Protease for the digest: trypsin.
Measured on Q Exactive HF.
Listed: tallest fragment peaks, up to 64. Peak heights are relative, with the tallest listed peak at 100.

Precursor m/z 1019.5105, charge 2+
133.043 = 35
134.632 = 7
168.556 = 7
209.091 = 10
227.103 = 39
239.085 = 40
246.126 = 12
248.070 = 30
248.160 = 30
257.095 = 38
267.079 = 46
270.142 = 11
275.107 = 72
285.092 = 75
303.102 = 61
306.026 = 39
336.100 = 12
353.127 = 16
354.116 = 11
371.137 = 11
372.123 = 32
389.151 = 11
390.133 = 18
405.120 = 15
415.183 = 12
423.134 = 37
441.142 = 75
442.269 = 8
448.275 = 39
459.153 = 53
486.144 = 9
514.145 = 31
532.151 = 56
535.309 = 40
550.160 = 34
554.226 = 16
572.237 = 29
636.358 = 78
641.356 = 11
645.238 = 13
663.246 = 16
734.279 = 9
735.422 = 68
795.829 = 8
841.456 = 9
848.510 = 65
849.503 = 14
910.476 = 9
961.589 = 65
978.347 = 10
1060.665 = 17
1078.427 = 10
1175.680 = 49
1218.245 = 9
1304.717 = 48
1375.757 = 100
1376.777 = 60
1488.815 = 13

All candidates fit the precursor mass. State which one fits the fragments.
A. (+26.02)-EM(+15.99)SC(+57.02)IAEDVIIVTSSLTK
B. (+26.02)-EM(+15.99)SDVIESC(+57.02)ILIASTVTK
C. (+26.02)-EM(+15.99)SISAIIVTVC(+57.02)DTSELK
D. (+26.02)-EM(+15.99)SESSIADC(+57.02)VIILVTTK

Choice A ((+26.02)-EM(+15.99)SC(+57.02)IAEDVIIVTSSLTK). How many b and y ions does each candidate match? 17 for A, 5 for B, 2 for C and 4 for D.

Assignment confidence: probable, 90%
Fragment annotation:
  133.043 C(cam) immonium
  248.070 internal SC(+57.02)
  248.160 y2
  275.107 a2
  285.092 b2-H2O
  303.102 b2
  372.123 b3-H2O
  390.133 b3
  415.183 internal AEDV
  448.275 y4
  532.151 b4-H2O
  535.309 y5
  550.160 b4
  636.358 y6
  645.238 b5-H2O
  663.246 b5
  734.279 b6
  735.422 y7
  848.510 y8
  961.589 y9
  978.347 b8
  1060.665 y10
  1175.680 y11
  1304.717 y12
  1375.757 y13